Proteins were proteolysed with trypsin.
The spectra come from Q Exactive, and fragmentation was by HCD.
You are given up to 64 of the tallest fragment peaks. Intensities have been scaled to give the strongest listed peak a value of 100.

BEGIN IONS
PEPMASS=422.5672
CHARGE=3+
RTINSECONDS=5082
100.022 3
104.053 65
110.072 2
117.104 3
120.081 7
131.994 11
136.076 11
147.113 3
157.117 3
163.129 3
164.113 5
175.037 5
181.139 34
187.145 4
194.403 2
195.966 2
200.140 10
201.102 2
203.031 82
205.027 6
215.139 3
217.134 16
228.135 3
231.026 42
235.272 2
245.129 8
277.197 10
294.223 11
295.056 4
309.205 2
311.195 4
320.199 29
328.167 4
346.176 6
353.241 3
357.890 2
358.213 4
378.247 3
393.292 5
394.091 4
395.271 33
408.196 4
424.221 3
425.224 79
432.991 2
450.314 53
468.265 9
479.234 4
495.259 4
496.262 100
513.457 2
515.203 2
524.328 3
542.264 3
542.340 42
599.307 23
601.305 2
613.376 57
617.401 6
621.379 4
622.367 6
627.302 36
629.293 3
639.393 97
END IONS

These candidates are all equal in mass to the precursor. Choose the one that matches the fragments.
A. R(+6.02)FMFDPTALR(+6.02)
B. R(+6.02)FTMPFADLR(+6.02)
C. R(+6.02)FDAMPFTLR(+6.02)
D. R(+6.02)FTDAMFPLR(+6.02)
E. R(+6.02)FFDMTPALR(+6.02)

C, sequence R(+6.02)FDAMPFTLR(+6.02). The matched b and y ions number 2 for A, 2 for B, 9 for C, 2 for D and 2 for E.

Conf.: 99%
Marked peaks:
- y(1), 181.14
- y(2), 294.22
- y(3), 395.27
- y(4), 542.34
- y(5), 639.39
- y(5)++, 320.20
- b(3), 425.22
- b(4), 496.26
- b(5), 627.30
- y(1)-H2O, 163.13
- y(1)-NH3, 164.11
- y(2)-NH3, 277.20
- y(3)-NH3, 378.25
- y(4)-H2O, 524.33
- y(5)-H2O, 621.38
- y(5)-NH3, 622.37
- y(5)-H2O++, 311.20
- b(3)-NH3, 408.20
- b(4)-NH3, 479.23
- a(4), 468.27
- a(5), 599.31
- int. TL-CO, 187.15
- int. TL, 215.14
- int. PF-CO, 217.13
- int. PF, 245.13
- int. PFT-H2O, 328.17
- int. PFT, 346.18
- immonium M, 104.05
- immonium F, 120.08